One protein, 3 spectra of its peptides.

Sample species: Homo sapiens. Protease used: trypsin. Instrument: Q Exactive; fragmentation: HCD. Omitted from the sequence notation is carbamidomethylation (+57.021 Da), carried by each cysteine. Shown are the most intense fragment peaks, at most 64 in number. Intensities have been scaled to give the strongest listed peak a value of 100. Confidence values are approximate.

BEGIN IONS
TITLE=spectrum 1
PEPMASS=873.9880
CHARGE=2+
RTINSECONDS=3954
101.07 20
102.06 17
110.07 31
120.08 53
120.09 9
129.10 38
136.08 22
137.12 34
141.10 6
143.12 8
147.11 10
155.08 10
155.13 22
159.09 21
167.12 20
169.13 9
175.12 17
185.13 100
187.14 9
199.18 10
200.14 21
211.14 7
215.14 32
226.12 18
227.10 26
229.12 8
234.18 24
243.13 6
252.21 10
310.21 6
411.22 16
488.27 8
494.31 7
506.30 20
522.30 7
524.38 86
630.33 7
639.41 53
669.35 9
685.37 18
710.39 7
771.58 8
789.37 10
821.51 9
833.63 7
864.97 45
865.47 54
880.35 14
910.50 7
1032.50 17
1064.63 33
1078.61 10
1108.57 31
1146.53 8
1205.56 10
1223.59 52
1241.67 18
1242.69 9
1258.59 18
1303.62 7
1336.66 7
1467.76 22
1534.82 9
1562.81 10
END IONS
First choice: R(+10.01)LPEYPQVDDLLLR(+10.01) [99%]
Fragment annotation: y1 185.13, y4 524.38, p-NH3++ 865.47, y5 639.41, b10 1223.59, p-H2O++ 864.97, b9 1108.57, internal PE 227.10, Imm-Y 136.08, y12 1467.76, b4 506.30, Imm-Q 101.07, y1-H2O 167.12, internal PQ 226.12, y10 1241.67, Imm-E 102.06, a2 252.21, y9 1078.61, b5 669.35, internal DL 229.12, b8-H2O++ 488.27, internal LP 211.14

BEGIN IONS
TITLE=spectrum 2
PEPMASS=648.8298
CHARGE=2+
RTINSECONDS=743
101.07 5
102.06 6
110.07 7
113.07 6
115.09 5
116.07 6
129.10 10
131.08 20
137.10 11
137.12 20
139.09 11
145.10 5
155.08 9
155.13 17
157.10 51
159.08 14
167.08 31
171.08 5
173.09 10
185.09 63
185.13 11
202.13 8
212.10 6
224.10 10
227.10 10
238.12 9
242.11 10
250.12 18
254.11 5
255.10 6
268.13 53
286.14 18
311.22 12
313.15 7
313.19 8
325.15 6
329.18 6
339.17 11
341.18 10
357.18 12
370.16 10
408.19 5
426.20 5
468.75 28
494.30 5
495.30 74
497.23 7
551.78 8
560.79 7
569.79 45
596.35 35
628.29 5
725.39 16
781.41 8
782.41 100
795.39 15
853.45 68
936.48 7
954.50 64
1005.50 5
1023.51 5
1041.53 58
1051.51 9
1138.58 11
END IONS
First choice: ASPSTAGETPSGVK(+8.01) [99%]
Fragment annotation: y8 782.41, y5 495.30, y9 853.45, y10 954.50, internal SP 185.09, y11 1041.53, internal PST-H2O 268.13, internal GV 157.10, y12++ 569.79, y6 596.35, internal SP-H2O 167.08, y10-H2O++ 468.75, y1-H2O 137.12, a2 131.08, internal PST 286.14, y1 155.13, y7 725.39, b2 159.08, internal PSTA 357.18, y3 311.22, y12 1138.58, internal PSG 242.11, internal GV-CO 129.10, internal TA 173.09, internal PSGV 341.18, internal PSG-H2O 224.10, b3-H2O 238.12, internal TA-H2O 155.08, y10-H2O 936.48, y12-H2O++ 560.79, b6-H2O 497.23, b4-H2O 325.15, Imm-E 102.06, internal TA-CO 145.10, y11-H2O 1023.51, b5-H2O 426.20

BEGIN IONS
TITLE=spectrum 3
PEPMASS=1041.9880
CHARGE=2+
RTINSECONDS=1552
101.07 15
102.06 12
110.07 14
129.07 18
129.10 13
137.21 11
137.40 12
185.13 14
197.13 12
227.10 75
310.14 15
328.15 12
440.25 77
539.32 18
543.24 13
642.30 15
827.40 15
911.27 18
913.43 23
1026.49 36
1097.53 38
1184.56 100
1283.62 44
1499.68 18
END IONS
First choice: GAEPETGSAVSAAQCQVGPTR(+10.01) [99%]
Fragment annotation: y11 1184.56, y4 440.25, internal EP 227.10, y12 1283.62, y10 1097.53, y9 1026.49, y18++ 913.43, b2 129.07, y5 539.32, a2 101.07, y7 827.40, y1 185.13, internal PET 328.15, Imm-E 102.06

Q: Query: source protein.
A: Translation initiation factor eIF2B subunit delta (EIF2B4, Q9UI10).

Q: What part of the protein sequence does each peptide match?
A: GAEPETGSAVSAAQCQVGPTR (55-75), ASPSTAGETPSGVK (129-142), RLPEYPQVDDLLLR (143-156).

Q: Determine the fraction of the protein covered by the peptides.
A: 49 of its 523 residues (9%).